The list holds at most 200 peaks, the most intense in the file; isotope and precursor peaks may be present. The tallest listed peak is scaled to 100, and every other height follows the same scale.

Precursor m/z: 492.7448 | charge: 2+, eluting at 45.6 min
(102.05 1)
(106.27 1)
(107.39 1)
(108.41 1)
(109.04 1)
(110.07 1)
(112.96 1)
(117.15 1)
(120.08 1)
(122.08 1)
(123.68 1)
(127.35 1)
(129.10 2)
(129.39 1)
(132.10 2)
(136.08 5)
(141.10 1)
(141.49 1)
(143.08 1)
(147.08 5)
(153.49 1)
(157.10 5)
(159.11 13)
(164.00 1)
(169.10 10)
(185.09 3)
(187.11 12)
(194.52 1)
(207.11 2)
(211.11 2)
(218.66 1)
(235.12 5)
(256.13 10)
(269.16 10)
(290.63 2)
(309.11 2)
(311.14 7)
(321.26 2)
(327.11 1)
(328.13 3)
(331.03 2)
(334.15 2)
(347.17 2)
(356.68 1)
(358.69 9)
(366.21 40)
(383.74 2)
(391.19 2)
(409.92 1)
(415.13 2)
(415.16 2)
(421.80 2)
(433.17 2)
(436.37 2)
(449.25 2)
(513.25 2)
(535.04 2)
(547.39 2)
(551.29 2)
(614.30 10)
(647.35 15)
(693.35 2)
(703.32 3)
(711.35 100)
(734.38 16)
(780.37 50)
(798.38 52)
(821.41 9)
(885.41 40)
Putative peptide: VSSPTM[Oxidation]PHL
Certainty: very high, 99%
Monoisotopic mass: 983.4746 Da; Explained intensity: 82%; Bonds covered: 8 of 8; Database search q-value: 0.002; From protein: Nuclear factor related to kappa-B-binding protein (NFRKB, Q6P4R8); Protein's organism: Homo sapiens; Order not fixed by the main ion series: none
Peak annotations:
| m/z | ion |
|---|---|
| 110.07 | immonium H |
| 132.10 | y1 |
| 157.10 | internal SP-CO |
| 159.11 | a2 |
| 169.10 | b2-H2O |
| 185.09 | internal SP |
| 187.11 | b2 |
| 235.12 | internal PH |
| 256.13 | b3-H2O |
| 269.16 | y2 |
| 347.17 | y6-H2O++ |
| 366.21 | y3 |
| 433.17 | internal SPTM[Oxidation] |
| 449.25 | y4-CH4SO |
| 513.25 | y4 |
| 614.30 | y5 |
| 647.35 | y6-CH4SO |
| 711.35 | y6 |
| 734.38 | y7-CH4SO |
| 780.37 | y7-H2O |
| 798.38 | y7 |
| 821.41 | y8-CH4SO |
| 885.41 | y8 |

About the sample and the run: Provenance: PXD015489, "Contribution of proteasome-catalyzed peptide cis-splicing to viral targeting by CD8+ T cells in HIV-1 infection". This sample is of Homo sapiens origin. The sample: strain: CD4.221 HLA-C*03:03 transfectant; material: B cell line cells; treatment: HIV-1 NL4-3 infection; extract: HLA class I-bound peptides (W6/32 immunoprecipitation). Digestion protocol: none (no protease). Mass spectrometer: Orbitrap Fusion Lumos.